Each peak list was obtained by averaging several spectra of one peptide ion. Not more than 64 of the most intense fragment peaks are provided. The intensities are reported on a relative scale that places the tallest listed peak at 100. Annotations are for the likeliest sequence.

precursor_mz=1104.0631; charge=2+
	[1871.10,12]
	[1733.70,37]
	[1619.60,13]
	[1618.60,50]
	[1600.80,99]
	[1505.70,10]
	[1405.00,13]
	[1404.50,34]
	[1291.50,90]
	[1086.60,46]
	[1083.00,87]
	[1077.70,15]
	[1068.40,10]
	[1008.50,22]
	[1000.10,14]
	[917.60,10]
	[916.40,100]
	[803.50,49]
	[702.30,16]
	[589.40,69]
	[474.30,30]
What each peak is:
m/z 474.30: y4
m/z 589.40: y5 +D
m/z 702.30: y6 +L
m/z 803.50: y7 +T
m/z 916.40: y8 +L
m/z 1086.60: y10 +GI
m/z 1871.10: y18
m/z 1000.10: y20++ +GA
m/z 1008.50: b11
m/z 1291.50: b14 +LGI
m/z 1404.50: b15 +L
m/z 1505.70: b16 +T
m/z 1618.60: b17 +L
m/z 1733.70: b18 +D
m/z 1068.40: y10-H2O
m/z 1600.80: b17-H2O
m/z 917.60: y8 M+1
m/z 1619.60: b17 M+1
Candidate sequences:
#1 Q[Gln->pyro-Glu]PGASLDAGDILGILTLDDPSR (probable, 90%)
Calculated monoisotopic mass: 2206.1117 Da
Bond coverage: 9 of 21
Protein's organism: Schizosaccharomyces pombe

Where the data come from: Source organism: Schizosaccharomyces pombe. MS2 fragmentation method: CID. Low-resolution MS/MS; allow 0.5 m/z on fragment masses.